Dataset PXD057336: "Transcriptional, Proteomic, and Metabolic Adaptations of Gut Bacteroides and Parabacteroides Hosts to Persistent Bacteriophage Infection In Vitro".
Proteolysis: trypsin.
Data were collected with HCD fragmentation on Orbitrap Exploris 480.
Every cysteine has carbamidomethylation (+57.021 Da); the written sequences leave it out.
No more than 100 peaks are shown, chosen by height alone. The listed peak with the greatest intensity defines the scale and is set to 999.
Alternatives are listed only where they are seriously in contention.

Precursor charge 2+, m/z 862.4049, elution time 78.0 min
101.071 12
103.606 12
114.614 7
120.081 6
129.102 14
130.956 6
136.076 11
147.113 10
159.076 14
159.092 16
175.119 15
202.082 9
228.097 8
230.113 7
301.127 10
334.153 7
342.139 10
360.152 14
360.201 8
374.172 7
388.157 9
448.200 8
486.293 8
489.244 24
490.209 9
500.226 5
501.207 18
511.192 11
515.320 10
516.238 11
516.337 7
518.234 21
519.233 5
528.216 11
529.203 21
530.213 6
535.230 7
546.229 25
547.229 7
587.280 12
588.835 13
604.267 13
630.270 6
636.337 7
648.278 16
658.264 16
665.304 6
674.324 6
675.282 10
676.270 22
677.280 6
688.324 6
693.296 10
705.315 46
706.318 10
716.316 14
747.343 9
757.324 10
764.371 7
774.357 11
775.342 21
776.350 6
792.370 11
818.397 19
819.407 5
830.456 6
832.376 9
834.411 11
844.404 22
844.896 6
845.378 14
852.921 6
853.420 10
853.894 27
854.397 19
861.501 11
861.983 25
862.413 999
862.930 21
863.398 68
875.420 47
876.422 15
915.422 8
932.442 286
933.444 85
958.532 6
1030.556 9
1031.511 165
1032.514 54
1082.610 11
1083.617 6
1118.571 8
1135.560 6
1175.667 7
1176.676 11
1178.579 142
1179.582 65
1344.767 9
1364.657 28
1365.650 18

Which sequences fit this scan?
GTSNWFVGGITDENAR
ID confidence: high

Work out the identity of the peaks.
ion	m/z
imm(F)	120.081
b2	159.076
imm(W)	159.092
y1	175.119
int SN	202.082
b3-H2O	228.097
int NW	301.127
int WF	334.153
b4-H2O	342.139
b4	360.152
y3	360.201
int NWF	448.200
y4	489.244
a5	518.234
a5+i	519.233
b5-H2O	528.216
b5-NH3	529.203
int SNWF	535.230
b5	546.229
b5+i	547.229
y5	604.267
a6	665.304
y12-NH3²⁺	674.324
b6-H2O	675.282
b6-NH3	676.270
b6	693.296
y6	705.315
y6+i	706.318
a7	764.371
b7-H2O	774.357
b7-NH3	775.342
b7-NH3+i	776.350
b7	792.370
y7	818.397
y7+i	819.407
prec-NH3²⁺	853.894
prec-NH3²⁺+i	854.397
y8	875.420
y8+i	876.422
y9-NH3	915.422
y9	932.442
y9+i	933.444
y10	1031.511
y10+i	1032.514
y11	1178.579
y11+i	1179.582
y12	1364.657
y12+i	1365.650